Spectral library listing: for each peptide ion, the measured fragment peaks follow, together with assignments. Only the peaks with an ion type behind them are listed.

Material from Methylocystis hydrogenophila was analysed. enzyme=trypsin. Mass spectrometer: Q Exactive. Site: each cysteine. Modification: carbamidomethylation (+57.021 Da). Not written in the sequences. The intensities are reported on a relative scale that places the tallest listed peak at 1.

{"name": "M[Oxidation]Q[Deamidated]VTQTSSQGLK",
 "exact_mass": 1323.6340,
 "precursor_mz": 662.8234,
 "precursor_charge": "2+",
 "mz_array": [129.102, 130.086, 147.113, 201.124, 213.087, 230.114, 249.090, 259.074, 277.085, 312.156, 317.218, 348.160, 358.142, 376.153, 445.278, 459.191, 477.199, 532.309, 619.342, 630.824, 653.815, 654.318, 720.388, 830.436, 831.420, 848.447, 931.486, 949.494, 1048.564, 1177.605],
 "intensity_array": [0.10, 0.05, 0.13, 0.06, 0.09, 0.05, 0.37, 0.21, 0.68, 0.21, 0.09, 0.07, 0.07, 0.72, 0.05, 0.06, 0.07, 0.09, 0.20, 0.10, 0.05, 0.07, 0.45, 0.04, 0.15, 0.27, 0.06, 1.00, 0.44, 0.06],
 "annotation": ["y1-H2O", "y1-NH3", "y1", "internal-VT", "b2-CH4SO", "internal-TQ", "a2", "b2-H2O", "b2", "b3-CH4SO", "y3", "a3", "b3-H2O", "b3", "y4", "b4-H2O", "b4", "y5", "y6", "prec-CH4SO^2", "prec-H2O^2", "prec-H2O^2 iso1", "y7", "y8-H2O", "y8-NH3", "y8", "y9-H2O", "y9", "y10", "y11"]}
Confidence: almost certain, 99%

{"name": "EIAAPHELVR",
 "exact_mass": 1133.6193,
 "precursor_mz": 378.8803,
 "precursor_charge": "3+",
 "mz_array": [84.045, 86.097, 102.055, 110.072, 115.087, 143.081, 175.119, 215.139, 225.123, 235.119, 243.134, 296.161, 327.190, 366.709, 375.716, 387.270, 411.235, 446.753, 516.314, 653.373, 750.426],
 "intensity_array": [0.14, 0.72, 0.06, 0.14, 0.15, 0.07, 0.24, 0.30, 0.05, 0.17, 0.14, 0.08, 0.68, 0.05, 1.00, 0.08, 0.12, 0.14, 0.25, 0.20, 0.16],
 "annotation": ["E-H2O immonium", "L/I immonium", "a1", "H immonium", "internal-AA-CO", "internal-AA", "y1", "a2", "b2-H2O", "internal-PH", "b2", "b3-H2O", "y5^2", "y6-H2O^2", "y6^2", "y3", "y7^2", "y8^2", "y4", "y5", "y6"]}
Confidence: almost certain, 99%

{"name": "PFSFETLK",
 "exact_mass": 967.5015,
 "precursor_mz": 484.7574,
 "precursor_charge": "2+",
 "mz_array": [70.066, 74.061, 84.081, 86.097, 120.081, 129.102, 130.086, 147.113, 207.113, 217.134, 235.107, 242.186, 245.128, 260.197, 332.160, 361.244, 364.153, 378.164, 465.199, 475.753, 490.288, 608.267, 637.358, 691.312, 706.382, 724.388, 853.443, 871.456],
 "intensity_array": [1.00, 0.01, 0.05, 0.11, 0.09, 0.08, 0.07, 0.11, 0.02, 0.44, 0.04, 0.01, 0.11, 0.06, 0.04, 0.07, 0.03, 0.02, 0.04, 0.04, 0.03, 0.02, 0.04, 0.02, 0.03, 0.32, 0.03, 0.25],
 "annotation": ["P immonium", "T immonium", "K-NH3 immonium", "L/I immonium", "F immonium", "y1-H2O", "y1-NH3", "y1", "internal-FS-CO", "a2", "internal-FS", "y2-H2O", "b2", "y2", "b3", "y3", "internal-SFE", "internal-FET", "internal-SFET", "prec-H2O^2", "y4", "b5", "y5", "b6-H2O", "y6-H2O", "y6", "y7-H2O", "y7"]}
Confidence: almost certain, 99%